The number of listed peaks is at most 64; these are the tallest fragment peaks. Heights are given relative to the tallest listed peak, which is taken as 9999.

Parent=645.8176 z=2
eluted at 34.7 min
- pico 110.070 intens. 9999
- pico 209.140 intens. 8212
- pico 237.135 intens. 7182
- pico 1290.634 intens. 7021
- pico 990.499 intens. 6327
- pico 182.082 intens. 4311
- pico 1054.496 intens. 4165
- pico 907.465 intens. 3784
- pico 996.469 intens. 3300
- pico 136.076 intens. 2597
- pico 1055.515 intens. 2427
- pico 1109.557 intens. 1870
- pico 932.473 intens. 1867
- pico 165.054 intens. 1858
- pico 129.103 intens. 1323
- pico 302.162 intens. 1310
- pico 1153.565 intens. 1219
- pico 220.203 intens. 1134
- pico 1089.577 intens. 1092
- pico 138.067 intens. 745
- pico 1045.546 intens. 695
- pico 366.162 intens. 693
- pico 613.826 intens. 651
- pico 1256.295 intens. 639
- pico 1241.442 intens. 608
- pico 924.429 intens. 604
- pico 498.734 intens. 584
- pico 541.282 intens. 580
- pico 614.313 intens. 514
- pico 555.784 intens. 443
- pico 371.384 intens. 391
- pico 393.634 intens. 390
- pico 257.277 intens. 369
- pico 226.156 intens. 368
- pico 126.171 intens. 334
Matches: {"HVM[Oxidation]PRGSGTGIY": 0.90}
Mods: oxidation on M3 | Calculated monoisotopic mass: 1289.6187 Da | Bond coverage: 5 of 11 | Species: Homo sapiens | Neutral mass: 1289.621 Da | Stretches of unproven order: P4-G10
Annotation: imm. H at 110.070; a2+ at 209.140; b2+ at 237.135; prec+ at 1290.634; y10-CH4SO+ at 990.499; y1+ at 182.082; y10+ at 1054.496; y9+ at 907.465; b10+ at 996.469; imm. Y at 136.076; b11+ at 1109.557; b10-CH4SO+ at 932.473; y11+ at 1153.565; b3-H2O+ at 366.162; b10++ at 498.734

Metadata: The sample derives from Homo sapiens. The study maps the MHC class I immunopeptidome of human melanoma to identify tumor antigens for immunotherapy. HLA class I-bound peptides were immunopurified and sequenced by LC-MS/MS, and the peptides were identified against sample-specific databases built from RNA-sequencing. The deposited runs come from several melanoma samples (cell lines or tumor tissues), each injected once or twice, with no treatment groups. Recorded for this sample: extract: MHC class I immunoprecipitated peptides. Take into account that no protease digestion was applied to these peptides. Instrument | orbitrap.